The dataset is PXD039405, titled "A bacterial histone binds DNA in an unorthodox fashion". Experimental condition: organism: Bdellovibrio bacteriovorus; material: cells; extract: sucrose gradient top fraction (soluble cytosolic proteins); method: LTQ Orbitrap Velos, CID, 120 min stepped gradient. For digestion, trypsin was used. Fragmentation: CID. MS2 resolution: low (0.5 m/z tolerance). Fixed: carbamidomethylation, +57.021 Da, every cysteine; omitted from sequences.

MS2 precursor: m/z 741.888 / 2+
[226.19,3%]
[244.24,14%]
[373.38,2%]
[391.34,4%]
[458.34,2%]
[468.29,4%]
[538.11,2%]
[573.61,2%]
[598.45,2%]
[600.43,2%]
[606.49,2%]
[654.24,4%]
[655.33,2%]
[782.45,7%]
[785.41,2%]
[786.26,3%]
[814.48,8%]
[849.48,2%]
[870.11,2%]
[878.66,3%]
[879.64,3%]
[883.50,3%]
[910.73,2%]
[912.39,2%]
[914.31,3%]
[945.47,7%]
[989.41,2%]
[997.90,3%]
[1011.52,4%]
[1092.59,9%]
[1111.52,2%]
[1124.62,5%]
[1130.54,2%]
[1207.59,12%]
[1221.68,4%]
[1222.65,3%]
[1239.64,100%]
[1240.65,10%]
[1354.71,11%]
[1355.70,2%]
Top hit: KFDFMITQLDPK 99%
Elemental formula: C69H107N15O19S | Monoisotopic mass: 1481.7588 Da | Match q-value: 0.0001 | From protein: 30S ribosomal protein S1 (B9G79_12765, A0A1Z3NA98) | Protein positions: 165-176 | Protein's organism: Bdellovibrio bacteriovorus
Fragment annotation:
- y2, 244.24
- y5, 600.43
- y7, 814.48
- y8, 945.47
- y9, 1092.59
- y10, 1207.59
- y11, 1354.71
- b3, 391.34
- b6, 782.45
- b7, 883.50
- b8, 1011.52
- b9, 1124.62
- b10, 1239.64
- y2-H2O, 226.19
- b10-H2O, 1221.68
- b10+i, 1240.65
- y11+i, 1355.70